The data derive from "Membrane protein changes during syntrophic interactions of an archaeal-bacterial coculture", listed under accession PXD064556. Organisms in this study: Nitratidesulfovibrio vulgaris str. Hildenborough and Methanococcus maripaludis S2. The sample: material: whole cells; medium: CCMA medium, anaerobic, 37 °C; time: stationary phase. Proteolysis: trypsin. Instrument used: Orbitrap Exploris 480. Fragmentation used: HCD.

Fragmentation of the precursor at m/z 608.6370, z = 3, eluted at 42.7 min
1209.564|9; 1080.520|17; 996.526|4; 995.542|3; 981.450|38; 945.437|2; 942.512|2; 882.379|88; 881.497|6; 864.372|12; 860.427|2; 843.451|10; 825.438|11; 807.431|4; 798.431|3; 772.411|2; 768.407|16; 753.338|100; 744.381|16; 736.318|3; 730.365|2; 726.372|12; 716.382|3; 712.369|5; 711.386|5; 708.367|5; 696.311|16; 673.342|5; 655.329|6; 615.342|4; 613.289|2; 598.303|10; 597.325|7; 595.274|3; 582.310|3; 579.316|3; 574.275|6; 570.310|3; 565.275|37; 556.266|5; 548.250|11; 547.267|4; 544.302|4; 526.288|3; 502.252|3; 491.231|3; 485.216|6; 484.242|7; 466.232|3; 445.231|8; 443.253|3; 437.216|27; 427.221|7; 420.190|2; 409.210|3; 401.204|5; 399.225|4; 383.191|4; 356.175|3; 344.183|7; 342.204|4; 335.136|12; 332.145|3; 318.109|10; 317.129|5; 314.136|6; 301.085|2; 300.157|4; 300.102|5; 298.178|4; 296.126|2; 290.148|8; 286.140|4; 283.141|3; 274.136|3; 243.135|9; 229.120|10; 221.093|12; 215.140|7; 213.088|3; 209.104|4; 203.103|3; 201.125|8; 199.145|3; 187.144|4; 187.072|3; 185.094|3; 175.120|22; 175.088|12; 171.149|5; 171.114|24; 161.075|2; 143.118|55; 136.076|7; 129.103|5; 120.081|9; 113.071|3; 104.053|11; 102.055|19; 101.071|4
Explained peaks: y1+ +R at 175.120; y2+ +D at 290.148; y3+ +F at 437.216; y4+ +Q at 565.275; y4++ at 283.141; y5+ +M at 696.311; y6+ +G at 753.338; y7+ +E at 882.379; y8+ +V at 981.450; y8++ at 491.231; y9+ +V at 1080.520; y10+ +E at 1209.564; b2+ +GL at 171.114; b3+ +E at 300.157; b4+ +T at 401.204; b5+ +T at 502.252; b6+ +L at 615.342; b7+ +E at 744.381; b8+ +V at 843.451; b9+ +V at 942.512; y3-NH3+ at 420.190; y4-H2O+ at 547.267; y4-NH3+ at 548.250; y4-H2O++ at 274.136; y6-NH3+ at 736.318; y7-H2O+ at 864.372; b4-H2O+ at 383.191; b5-H2O+ at 484.242; b6-H2O+ at 597.325; b7-H2O+ at 726.372; b8-H2O+ at 825.438; a2+ at 143.118; a7+ at 716.382; internal-VV-CO at 171.149; internal-TT-H2O at 185.094; internal-EG at 187.072; internal-TL-CO at 187.144; internal-VV at 199.145; internal-EV-CO at 201.125; internal-TT at 203.103; internal-TL at 215.140; internal-EV at 229.120; internal-LE at 243.135; internal-VEG at 286.140; internal-ETT-H2O at 314.136; internal-GMQ at 317.129; internal-ETT at 332.145; internal-LEV at 342.204; internal-LET at 344.183; internal-TLEV at 443.253; internal-LETT at 445.231; imm(Q) at 101.071; imm(E) at 102.055; imm(M) at 104.053; imm(F) at 120.081
ID: GLETTLEVVEGMQFDR - very strong
Modified residues: none
Chemical formula: C78H126N20O28S
Precursor mass error: +6.6 ppm
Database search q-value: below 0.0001
Neutral mass: 1822.889 Da
Order not shown by the fragments: G1-L2